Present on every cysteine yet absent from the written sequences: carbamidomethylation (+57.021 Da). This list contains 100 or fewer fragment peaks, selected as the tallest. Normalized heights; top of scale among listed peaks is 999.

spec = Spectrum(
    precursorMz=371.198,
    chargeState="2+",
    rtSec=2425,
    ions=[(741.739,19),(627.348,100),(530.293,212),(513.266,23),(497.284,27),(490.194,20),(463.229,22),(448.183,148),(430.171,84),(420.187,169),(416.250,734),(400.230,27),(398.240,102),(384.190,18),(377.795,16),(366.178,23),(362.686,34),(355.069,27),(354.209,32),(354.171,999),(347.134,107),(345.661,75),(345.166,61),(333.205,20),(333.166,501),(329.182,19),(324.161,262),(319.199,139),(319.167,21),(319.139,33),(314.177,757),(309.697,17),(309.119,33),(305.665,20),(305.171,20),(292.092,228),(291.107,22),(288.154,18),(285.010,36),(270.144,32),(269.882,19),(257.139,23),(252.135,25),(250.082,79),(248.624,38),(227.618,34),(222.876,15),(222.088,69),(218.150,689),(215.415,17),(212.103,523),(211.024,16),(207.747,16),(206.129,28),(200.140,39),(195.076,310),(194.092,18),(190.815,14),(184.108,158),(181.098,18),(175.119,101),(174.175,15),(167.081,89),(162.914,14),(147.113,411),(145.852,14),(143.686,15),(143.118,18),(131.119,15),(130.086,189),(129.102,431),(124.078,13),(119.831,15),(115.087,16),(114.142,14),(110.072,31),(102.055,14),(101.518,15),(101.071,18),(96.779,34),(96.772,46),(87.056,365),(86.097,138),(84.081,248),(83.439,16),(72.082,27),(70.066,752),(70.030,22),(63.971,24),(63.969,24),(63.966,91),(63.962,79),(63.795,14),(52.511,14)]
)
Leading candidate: NPNPTAK
Posterior probability: 0.99
Competing matches: none found
Molecular formula: C31H52N10O11 | Theoretical neutral mass: 740.3817 Da | Bond coverage: 6 of 6 | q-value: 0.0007 | Observed mass: 740.381 Da | Residues the ladder does not order: none
Peak labels:
314.177: y6²⁺
70.066: immonium P
416.250: y4
218.150: y2
212.103: b2
129.102: y1-H2O
147.113: y1
87.056: a1
195.076: b2-NH3
84.081: immonium K-NH3
530.293: y5
130.086: y1-NH3
184.108: a2
319.199: y3
398.240: y4-H2O
627.348: y6
200.140: y2-H2O
362.686: prec-NH3²⁺
309.119: b3-NH3
270.144: internal PTA
252.135: internal PTA-H2O
513.266: y5-NH3
257.139: y5-NH3²⁺
305.665: y6-NH3²⁺
305.171: y6-H2O²⁺
384.190: internal NPTA
194.092: b2-H2O

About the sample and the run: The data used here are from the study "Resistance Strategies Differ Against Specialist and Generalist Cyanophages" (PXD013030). Sample conditions: organism: Synechococcus; treatment: cyanophage infection. Enzyme: trypsin. Peptides were fragmented with HCD and the spectra were recorded on Q Exactive.